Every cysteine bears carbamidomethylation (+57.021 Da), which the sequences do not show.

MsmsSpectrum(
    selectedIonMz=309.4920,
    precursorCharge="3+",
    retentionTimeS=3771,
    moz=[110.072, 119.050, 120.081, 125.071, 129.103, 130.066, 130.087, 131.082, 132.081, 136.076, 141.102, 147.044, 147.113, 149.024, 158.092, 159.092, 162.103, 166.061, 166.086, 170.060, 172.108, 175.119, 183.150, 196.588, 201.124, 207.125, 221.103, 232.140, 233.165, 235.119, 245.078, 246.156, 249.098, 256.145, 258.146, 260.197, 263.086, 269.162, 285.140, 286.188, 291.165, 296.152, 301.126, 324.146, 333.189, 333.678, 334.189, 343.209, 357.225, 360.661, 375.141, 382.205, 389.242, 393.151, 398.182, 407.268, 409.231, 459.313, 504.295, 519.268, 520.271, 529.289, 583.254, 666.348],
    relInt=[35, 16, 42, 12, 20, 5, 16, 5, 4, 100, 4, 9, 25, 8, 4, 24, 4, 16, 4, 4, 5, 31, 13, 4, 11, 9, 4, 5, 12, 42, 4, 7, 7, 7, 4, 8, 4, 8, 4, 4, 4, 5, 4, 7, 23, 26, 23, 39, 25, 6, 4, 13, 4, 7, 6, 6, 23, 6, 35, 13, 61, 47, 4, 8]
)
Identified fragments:
ion	m/z
y1	175.119
y2	246.156
y3	343.209
y3²⁺	172.108
y4	529.289
y5	666.348
y5²⁺	333.678
y6²⁺	382.205
b3	398.182
y1-NH3	158.092
immonium H	110.072
immonium Y	136.076
immonium W	159.092
Call: YPHWPAR
How sure: 99%
Alternatives: -
Molecular formula: C45H59N13O9
Theoretical neutral mass: 925.4559 Da
Precursor mass error: -1.8 ppm
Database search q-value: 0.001
Neutral mass: 925.454 Da
Peptide ends: one end was not made by the enzyme

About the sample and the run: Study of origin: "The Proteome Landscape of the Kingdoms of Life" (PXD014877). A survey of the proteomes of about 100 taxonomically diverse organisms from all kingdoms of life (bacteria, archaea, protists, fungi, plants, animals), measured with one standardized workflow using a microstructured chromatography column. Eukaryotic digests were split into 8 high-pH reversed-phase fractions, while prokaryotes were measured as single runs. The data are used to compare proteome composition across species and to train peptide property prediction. Recorded for this sample: organism: Gallus gallus; fraction: high-pH fraction 7. Digest: trypsin. Spectra were acquired by HCD fragmentation; the instrument was Q Exactive.